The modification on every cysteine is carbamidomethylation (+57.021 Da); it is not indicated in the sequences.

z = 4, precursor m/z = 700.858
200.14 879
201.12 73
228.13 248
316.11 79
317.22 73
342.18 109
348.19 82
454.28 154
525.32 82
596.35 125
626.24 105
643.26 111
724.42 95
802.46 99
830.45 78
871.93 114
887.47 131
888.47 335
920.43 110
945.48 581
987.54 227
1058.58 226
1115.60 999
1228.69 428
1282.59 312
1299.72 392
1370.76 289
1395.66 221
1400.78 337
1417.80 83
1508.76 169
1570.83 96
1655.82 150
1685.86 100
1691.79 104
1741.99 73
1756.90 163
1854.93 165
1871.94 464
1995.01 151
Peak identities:
y7 920.43
y10 1282.59
y11 1395.66
y12 1508.76
y13 1655.82
y14^2+ 871.93
b7 830.45
b8 945.48
a7 802.46
internal-ISF 348.19
Peptide: RKPVEGYDISFLITNFHTEQMFK
Conf.: 0.90
Chemical formula: C129H194N32O36S
Theoretical neutral mass: 2799.4054 Da
Backbone bonds with an ion: 8 of 22
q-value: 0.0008
Order not fixed by the main ion series: R1-Y7, T14-F16, H17-K23

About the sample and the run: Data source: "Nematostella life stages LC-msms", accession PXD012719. Sample from Nematostella vectensis. Cleavage enzyme: trypsin. Instrument for these spectra: Q Exactive. Fragment m/z values are singly charged equivalents where a charge could be assigned, and as recorded otherwise.